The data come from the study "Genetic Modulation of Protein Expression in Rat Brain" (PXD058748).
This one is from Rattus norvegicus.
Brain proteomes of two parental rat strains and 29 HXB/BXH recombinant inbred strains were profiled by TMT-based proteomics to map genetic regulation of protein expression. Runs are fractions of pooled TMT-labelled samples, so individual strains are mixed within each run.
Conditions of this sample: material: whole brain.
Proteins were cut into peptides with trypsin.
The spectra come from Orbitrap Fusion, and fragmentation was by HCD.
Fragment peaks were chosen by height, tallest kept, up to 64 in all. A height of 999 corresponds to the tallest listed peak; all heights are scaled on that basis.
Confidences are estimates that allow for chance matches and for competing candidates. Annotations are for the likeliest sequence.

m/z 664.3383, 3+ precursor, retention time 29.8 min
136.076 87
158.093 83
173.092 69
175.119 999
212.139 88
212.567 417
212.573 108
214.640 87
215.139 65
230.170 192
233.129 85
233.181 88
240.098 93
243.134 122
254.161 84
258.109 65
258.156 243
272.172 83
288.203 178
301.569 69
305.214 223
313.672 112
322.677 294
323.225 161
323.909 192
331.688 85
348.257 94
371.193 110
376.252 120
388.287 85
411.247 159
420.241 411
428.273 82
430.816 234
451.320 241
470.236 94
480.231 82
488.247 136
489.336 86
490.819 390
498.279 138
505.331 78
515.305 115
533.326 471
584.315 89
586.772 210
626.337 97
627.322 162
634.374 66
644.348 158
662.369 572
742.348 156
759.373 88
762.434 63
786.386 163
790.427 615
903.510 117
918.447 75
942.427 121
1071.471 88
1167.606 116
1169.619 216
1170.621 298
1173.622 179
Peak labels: 175.119 [y1], 428.273 [y3], 214.640 [y3(2+)], 515.305 [y4], 258.156 [y4(2+)], 644.348 [y5], 322.677 [y5(2+)], 759.373 [y6], 480.231 [y8(2+)], 786.386 [y13(2+)], 420.241 [b1], 533.326 [b2], 662.369 [b3], 790.427 [b4], 903.510 [b5], 158.093 [y1-17], 411.247 [y3-17], 498.279 [y4-17], 626.337 [y5-18], 627.322 [y5-17], 313.672 [y5-18(2+)], 742.348 [y6-17], 942.427 [y8-17], 1071.471 [y9-17], 505.331 [a2], 634.374 [a3], 762.434 [a4], 215.139 [int. LE-28], 240.098 [int. EQ-18], 243.134 [int. LE], 254.161 [int. PR], 258.109 [int. EQ], 371.193 [int. LEQ], 470.236 [int. ESPR], 305.214 [cleaved tag]
Candidate: [TMTpro]-DLEQLEAEDESPRR (prob. 99%)
Molecular formula: C76[13C]7H136N22[15N]2O32; Calculated monoisotopic mass: 1989.9928 Da; Bond coverage: 11 of 13; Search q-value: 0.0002; Protein's organism: Rattus norvegicus; Measured neutral mass: 1989.993 Da; Residues whose order the peaks leave open: A7-E8, P12-R13